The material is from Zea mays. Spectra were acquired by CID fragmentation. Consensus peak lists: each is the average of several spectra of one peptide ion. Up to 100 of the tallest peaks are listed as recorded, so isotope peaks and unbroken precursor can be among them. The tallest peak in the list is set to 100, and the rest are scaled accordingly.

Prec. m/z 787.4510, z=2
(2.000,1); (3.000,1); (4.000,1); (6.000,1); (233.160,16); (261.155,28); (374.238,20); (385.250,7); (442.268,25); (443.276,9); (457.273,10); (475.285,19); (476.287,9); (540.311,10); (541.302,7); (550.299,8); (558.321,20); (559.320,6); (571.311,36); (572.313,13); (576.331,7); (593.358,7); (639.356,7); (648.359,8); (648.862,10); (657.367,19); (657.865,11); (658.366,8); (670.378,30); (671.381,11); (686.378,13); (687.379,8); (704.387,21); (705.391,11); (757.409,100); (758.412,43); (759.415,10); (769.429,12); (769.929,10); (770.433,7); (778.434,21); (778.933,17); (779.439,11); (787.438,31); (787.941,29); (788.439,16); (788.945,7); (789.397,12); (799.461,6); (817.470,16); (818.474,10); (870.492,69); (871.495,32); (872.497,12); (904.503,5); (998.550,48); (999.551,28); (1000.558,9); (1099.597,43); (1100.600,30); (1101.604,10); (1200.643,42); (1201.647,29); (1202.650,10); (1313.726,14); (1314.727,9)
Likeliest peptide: FLLTTQLSVEGPIR 99%
Modifications: none
Formula: C72H120N18O21
Theoretical neutral mass: 1572.8875 Da
Matched intensity: 94%
Bond coverage: 10 of 13
Stretches of unproven order: F1-L2, P12-R14
Annotation: y7 757.409, y8 870.492, y9 998.550, y7 isotope 758.412, y10 1099.597, y11 1200.643, y5 571.311, y8 isotope 871.495, precursor(2+) 787.438, y6 670.378, y10 isotope 1100.600, y11 isotope 1201.647, precursor(2+) isotope 787.941, y9 isotope 999.551, b2 261.155, y4 442.268, precursor-H2O(2+) 778.434, b6 704.387, b3 374.238, b5-H2O 558.321, b4 475.285, y12(2+) 657.367, precursor-H2O(2+) isotope 778.933, b7 817.470, precursor(2+) 2nd isotope 788.439, a2 233.160, y12 1313.726, y5 isotope 572.313, b6-H2O 686.378, y8 2nd isotope 872.497, b6 isotope 705.391, y12(2+) isotope 657.865, y6 isotope 671.381, precursor-H2O(2+) 2nd isotope 779.439, y10 2nd isotope 1101.604, y7 2nd isotope 759.415, b7 isotope 818.474, y12-H2O(2+) isotope 648.862, b4-H2O 457.273, y11 2nd isotope 1202.650, y4 isotope 443.276, y12 isotope 1314.727, y9 2nd isotope 1000.558, b4 isotope 476.287, y12(2+) 2nd isotope 658.366, b6-H2O isotope 687.379, y12-H2O(2+) 648.359, y10(2+) 550.299, b5 576.331, precursor(2+) 3rd isotope 788.945, y3 385.250, b7-H2O 799.461, b5-H2O isotope 559.320, b8 904.503